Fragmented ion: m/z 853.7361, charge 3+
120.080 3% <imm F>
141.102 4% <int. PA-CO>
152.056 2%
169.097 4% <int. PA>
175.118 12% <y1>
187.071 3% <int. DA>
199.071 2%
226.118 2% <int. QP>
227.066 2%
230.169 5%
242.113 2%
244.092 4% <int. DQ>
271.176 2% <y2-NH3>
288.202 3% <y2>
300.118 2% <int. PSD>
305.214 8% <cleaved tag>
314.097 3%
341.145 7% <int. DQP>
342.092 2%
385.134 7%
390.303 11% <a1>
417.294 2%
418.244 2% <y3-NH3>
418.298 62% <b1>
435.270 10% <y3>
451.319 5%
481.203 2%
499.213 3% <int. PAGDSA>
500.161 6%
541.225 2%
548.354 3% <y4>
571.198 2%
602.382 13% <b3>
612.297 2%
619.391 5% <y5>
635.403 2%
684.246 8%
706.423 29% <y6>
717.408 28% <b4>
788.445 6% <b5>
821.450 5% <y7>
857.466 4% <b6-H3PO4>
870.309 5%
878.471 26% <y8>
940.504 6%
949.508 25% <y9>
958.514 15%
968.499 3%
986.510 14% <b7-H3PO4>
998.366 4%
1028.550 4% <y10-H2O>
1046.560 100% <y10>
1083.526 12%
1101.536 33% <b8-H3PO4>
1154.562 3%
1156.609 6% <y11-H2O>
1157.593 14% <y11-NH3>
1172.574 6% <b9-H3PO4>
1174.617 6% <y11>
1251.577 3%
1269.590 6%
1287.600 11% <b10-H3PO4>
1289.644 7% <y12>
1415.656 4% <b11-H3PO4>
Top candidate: (tmtpro)-LPSDAS(ph)EDADQPAGDSAIFLR
Certainty: 99%
Modified residues: a TMTpro tag on the N-terminus and phosphorylation on S6
Precursor error: +0.1 ppm
Intensity explained: 81%
Bonds covered: 16 of 20
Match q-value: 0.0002
Protein match: Coiled-coil domain-containing protein 22 (Ccdc22, Q9JIG7)
Species: Mus musculus
Neutral mass: 2558.186 Da
Order taken from the database: P2-S3, S6-A9

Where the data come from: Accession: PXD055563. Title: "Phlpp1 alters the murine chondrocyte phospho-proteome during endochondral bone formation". Taxon: Mus musculus. Recorded for this sample: material: chondrocytes; extract: phosphopeptide enriched (Fe-NTA); fraction: 01. Proteolysis was carried out with trypsin. The peptides were measured on Orbitrap Fusion Lumos.